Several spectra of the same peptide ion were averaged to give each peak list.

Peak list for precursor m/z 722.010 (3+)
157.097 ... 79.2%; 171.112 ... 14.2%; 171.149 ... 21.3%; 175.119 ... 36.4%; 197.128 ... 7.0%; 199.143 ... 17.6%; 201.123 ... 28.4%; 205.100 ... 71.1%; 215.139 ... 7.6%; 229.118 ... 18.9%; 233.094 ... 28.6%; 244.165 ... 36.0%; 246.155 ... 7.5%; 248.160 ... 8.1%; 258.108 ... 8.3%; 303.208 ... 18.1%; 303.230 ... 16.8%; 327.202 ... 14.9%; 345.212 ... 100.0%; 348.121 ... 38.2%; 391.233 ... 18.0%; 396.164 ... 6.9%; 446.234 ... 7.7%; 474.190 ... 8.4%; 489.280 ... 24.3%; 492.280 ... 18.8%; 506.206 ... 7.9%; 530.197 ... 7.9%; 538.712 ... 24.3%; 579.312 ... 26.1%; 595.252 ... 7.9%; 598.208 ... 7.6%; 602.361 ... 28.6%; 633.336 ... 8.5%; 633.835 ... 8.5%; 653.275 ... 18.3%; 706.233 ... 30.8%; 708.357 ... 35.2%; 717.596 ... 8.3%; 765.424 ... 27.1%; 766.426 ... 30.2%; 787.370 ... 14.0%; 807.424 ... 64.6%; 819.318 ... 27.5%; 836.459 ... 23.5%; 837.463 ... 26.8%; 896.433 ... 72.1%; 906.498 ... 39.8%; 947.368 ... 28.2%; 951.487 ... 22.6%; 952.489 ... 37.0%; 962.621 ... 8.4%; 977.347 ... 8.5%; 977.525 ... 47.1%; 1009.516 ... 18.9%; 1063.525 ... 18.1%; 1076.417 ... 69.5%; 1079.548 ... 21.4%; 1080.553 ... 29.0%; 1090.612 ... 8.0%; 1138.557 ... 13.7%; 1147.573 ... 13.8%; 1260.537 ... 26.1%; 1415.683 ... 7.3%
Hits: {"GGEQNEDQLLQDAYLN[+0.9840]SLR": 0.75, "GGEQN[+0.9840]EDQLLQDAYLNSLR": 0.15}
Identified fragments for the first candidate:
- 766.426: y6
- 837.463: y7
- 952.489: y8
- 1063.525: y9-NH3
- 1080.553: y9

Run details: Taxon: Escherichia coli. Fragmentation = HCD.